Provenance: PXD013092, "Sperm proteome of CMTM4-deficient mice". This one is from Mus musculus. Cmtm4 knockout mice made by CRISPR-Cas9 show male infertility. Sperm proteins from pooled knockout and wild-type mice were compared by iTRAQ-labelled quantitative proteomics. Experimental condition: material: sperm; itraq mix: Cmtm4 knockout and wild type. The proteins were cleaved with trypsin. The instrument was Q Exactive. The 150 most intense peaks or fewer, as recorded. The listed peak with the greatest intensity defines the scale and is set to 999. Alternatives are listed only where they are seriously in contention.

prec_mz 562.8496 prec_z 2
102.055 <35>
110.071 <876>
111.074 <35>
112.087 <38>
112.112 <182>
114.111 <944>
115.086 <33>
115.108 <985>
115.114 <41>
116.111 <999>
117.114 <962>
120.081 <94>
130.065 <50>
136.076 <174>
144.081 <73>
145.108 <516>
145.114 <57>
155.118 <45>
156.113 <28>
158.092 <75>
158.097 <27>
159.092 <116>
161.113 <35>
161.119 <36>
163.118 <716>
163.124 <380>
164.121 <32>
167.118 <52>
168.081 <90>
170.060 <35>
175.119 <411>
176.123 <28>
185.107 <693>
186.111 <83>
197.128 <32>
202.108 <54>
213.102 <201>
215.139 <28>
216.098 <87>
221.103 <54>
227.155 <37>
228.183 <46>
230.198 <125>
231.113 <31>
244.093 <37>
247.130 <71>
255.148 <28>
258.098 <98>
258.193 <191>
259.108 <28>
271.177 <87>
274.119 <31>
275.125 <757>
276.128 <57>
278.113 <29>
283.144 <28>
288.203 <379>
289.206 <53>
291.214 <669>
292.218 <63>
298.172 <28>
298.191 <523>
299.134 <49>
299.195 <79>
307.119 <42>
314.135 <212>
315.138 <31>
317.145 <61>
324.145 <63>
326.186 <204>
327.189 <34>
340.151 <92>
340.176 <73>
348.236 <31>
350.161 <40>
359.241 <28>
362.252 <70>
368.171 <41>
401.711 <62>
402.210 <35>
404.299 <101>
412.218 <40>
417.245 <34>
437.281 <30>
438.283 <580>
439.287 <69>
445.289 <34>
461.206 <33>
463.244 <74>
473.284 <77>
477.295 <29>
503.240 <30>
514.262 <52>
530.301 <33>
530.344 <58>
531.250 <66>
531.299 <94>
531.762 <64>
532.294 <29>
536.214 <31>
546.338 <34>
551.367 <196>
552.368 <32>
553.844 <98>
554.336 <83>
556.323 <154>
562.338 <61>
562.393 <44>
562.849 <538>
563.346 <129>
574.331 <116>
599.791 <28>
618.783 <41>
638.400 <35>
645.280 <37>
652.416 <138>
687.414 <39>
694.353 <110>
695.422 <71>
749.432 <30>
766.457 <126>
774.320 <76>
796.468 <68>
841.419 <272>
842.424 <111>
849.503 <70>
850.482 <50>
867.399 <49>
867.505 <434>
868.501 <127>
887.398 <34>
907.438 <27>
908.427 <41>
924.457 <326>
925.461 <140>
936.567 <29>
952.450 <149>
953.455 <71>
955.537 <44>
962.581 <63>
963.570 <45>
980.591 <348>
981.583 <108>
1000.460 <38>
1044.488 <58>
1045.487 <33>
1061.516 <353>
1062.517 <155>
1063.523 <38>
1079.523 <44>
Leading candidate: [+144.1021]-ITNTIFK[+144.1021]
Posterior probability: 0.99
Modified residues: an iTRAQ 4-plex tag on the N-terminus and an iTRAQ 4-plex tag on K7 | Formula: C47[13C]6H89N11[15N]2O13 | Calculated monoisotopic mass: 1123.6845 Da | Precursor mass error: +0.1 ppm | Backbone bonds with an ion: 6 of 6 | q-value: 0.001 | From protein: Fibrous sheath-interacting protein 2 (Fsip2, A2ARZ3) | Location: 1255-1261
Fragment assignments:
reporter ion	116.111
reporter ion	115.108
reporter ion	117.114
reporter ion	114.111
y(1)	291.214
y(2)	438.283
precursor²⁺	562.849
tag ion	145.108
y(6)	867.505
y(3)	551.367
b(1)	258.193
b(4)-H2O	556.323
y(4)	652.416
precursor²⁺ M+1	563.346
y(6) M+1	868.501
y(5)	766.457
a(1)	230.198
b(4)	574.331
precursor-H2O²⁺	553.844
Imm-F	120.081
precursor-NH3²⁺	554.336
b(3)	473.284
y(2) M+1	439.287
y(1) M+1	292.218
internal TNT	317.145
y(6)-NH3	850.482
internal TNT-H2O	299.134
reporter ion	115.114
b(5)	687.414
a(4)	546.338
a(3)	445.289
y(3) M+1	552.368
y(5)-NH3	749.432
b(2)	359.241